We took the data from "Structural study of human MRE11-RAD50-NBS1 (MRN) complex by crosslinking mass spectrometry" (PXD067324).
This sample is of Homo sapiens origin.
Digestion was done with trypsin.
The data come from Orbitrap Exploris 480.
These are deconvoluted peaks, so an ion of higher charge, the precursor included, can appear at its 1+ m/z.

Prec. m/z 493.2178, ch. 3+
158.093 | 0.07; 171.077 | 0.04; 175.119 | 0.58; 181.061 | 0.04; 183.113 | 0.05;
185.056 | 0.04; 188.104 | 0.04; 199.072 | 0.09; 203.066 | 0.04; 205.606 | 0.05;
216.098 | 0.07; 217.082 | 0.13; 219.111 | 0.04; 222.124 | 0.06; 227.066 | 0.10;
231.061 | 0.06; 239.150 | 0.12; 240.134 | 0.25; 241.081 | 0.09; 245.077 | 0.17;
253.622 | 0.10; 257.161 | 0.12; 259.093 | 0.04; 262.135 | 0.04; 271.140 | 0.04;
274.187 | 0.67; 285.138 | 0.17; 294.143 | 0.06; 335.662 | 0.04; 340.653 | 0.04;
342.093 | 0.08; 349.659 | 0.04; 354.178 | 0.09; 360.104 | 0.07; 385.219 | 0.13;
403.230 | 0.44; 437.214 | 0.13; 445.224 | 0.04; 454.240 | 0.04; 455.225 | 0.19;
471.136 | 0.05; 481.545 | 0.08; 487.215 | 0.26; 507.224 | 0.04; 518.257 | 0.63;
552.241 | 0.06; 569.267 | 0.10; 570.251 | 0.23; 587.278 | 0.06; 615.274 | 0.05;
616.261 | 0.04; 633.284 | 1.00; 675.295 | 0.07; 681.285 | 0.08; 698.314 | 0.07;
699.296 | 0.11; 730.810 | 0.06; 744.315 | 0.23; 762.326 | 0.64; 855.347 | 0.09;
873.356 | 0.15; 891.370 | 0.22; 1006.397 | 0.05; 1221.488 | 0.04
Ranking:
* QKNTN(+0.98)EEDDEVR	99%
Modified residues: deamidation on N5 | Molecular formula: C57H92N18O28 | Precursor error: -0.9 ppm | Explained intensity: 87% | Observed mass: 1476.632 Da | Order not shown by the fragments: N3-T4
Annotated peaks:
175.119 → y1
274.187 → y2
403.230 → y3
518.257 → y4
633.284 → y5
762.326 → y6
891.370 → y7
1006.397 → y8
1221.488 → y10
675.295 → y11++
257.161 → b2
587.278 → b5
294.143 → b5++
158.093 → y1-NH3
385.219 → y3-H2O
615.274 → y5-H2O
616.261 → y5-NH3
744.315 → y6-H2O
873.356 → y7-H2O
239.150 → b2-H2O
240.134 → b2-NH3
354.178 → b3-NH3
454.240 → b4-H2O
455.225 → b4-NH3
569.267 → b5-H2O
570.251 → b5-NH3
285.138 → b5-H2O++
698.314 → b6-H2O
699.296 → b6-NH3
349.659 → b6-H2O++
487.215 → prec-H2O+++
188.104 → int. NT-CO
199.072 → int. TN(+0.98)-H2O
203.066 → int. DD-CO
216.098 → int. NT
217.082 → int. TN(+0.98)
227.066 → int. N(+0.98)E-H2O
231.061 → int. DD
241.081 → int. EE-H2O
245.077 → int. N(+0.98)E
259.093 → int. EE
342.093 → int. EDD-H2O
360.104 → int. EDD